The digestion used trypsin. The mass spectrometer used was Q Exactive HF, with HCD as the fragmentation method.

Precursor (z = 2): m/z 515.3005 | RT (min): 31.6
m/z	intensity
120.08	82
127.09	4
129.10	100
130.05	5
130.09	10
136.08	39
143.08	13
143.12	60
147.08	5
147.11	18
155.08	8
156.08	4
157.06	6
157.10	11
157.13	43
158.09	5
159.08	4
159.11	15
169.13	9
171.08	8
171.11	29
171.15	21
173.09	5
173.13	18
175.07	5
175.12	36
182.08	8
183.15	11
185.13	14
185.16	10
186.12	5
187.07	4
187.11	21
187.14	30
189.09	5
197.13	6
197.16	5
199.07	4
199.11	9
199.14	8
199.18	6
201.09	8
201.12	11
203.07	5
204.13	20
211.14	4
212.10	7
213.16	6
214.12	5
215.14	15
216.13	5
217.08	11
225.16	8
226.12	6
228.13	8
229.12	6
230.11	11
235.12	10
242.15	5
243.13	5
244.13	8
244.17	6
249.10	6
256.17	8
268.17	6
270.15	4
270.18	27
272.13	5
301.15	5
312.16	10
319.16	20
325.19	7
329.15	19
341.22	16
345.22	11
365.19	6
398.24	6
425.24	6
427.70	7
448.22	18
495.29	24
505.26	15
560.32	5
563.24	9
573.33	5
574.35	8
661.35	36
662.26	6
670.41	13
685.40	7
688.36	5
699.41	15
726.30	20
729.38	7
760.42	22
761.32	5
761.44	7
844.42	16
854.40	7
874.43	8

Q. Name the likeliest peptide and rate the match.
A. GIVVGVSVDGK [high, 99%]

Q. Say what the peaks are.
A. 129.10 = y1-H2O; 130.09 = y1-NH3; 143.12 = a2; 147.11 = y1; 171.11 = b2; 186.12 = y2-H2O; 187.11 = y2-NH3; 204.13 = y2; 244.13 = y5-H2O^2+; 256.17 = internal-VVG; 270.18 = b3; 272.13 = internal-VDG; 301.15 = y3-H2O; 319.16 = y3; 505.26 = y5; 661.35 = y7; 760.42 = y8

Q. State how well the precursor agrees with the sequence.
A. The error is -0.2 ppm relative to the theoretical m/z of 515.3006.

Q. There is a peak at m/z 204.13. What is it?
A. m/z 204.13 is y2: the last 2 residues (GK), charge 1+.